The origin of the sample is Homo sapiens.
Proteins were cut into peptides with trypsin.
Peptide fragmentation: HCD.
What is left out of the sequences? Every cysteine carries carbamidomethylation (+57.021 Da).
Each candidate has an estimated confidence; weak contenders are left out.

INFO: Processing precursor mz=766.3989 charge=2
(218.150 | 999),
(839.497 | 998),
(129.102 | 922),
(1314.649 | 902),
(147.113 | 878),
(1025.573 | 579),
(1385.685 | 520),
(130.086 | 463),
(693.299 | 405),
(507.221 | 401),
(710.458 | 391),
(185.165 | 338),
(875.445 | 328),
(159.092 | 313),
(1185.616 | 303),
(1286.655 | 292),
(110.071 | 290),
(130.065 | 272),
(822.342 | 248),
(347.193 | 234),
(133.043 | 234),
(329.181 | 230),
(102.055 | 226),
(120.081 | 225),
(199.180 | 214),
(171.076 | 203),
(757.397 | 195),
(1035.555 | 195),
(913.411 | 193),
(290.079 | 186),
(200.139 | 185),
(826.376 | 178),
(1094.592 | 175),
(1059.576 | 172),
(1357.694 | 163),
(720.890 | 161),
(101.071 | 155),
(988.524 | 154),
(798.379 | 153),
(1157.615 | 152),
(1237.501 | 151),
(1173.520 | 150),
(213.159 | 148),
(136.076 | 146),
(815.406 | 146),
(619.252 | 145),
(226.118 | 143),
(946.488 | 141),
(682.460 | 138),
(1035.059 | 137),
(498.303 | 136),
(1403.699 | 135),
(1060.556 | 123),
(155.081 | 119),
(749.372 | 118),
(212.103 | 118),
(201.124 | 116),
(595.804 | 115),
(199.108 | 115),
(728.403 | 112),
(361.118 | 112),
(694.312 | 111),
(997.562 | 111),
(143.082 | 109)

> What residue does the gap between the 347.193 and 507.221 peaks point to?
Subtraction gives 160.028, which matches the residue mass of cysteine (C) with carbamidomethylation (160.031).

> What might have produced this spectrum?
LVERLVEWCEAK
Certainty: very strong

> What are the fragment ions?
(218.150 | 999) [y2],
(839.497 | 998) [b7],
(129.102 | 922) [y1-H2O],
(1314.649 | 902) [b10],
(147.113 | 878) [y1],
(1025.573 | 579) [b8],
(1385.685 | 520) [b11],
(130.086 | 463) [y1-NH3],
(693.299 | 405) [y5],
(507.221 | 401) [y4],
(710.458 | 391) [b6],
(185.165 | 338) [a2],
(875.445 | 328) [none],
(159.092 | 313) [Imm-W],
(1185.616 | 303) [b9],
(1286.655 | 292) [a10],
(110.071 | 290) [none],
(130.065 | 272) [none],
(822.342 | 248) [y6],
(347.193 | 234) [y3],
(133.043 | 234) [Imm-C(cam)],
(329.181 | 230) [y3-H2O],
(102.055 | 226) [Imm-E],
(120.081 | 225) [none],
(199.180 | 214) [none],
(171.076 | 203) [none],
(757.397 | 195) [p-H2O++],
(1035.555 | 195) [none],
(913.411 | 193) [none],
(290.079 | 186) [internal-CE],
(200.139 | 185) [y2-H2O],
(826.376 | 178) [none],
(1094.592 | 175) [none],
(1059.576 | 172) [none],
(1357.694 | 163) [a11],
(720.890 | 161) [none],
(101.071 | 155) [none],
(988.524 | 154) [none],
(798.379 | 153) [none],
(1157.615 | 152) [a9],
(1237.501 | 151) [none],
(1173.520 | 150) [none],
(213.159 | 148) [b2],
(136.076 | 146) [none],
(815.406 | 146) [none],
(619.252 | 145) [none],
(226.118 | 143) [none],
(946.488 | 141) [none],
(682.460 | 138) [a6],
(1035.059 | 137) [none],
(498.303 | 136) [b4],
(1403.699 | 135) [none],
(1060.556 | 123) [none],
(155.081 | 119) [none],
(749.372 | 118) [none],
(212.103 | 118) [none],
(201.124 | 116) [y2-NH3],
(595.804 | 115) [y9++],
(199.108 | 115) [none],
(728.403 | 112) [none],
(361.118 | 112) [internal-CEA],
(694.312 | 111) [none],
(997.562 | 111) [none],
(143.082 | 109) [none]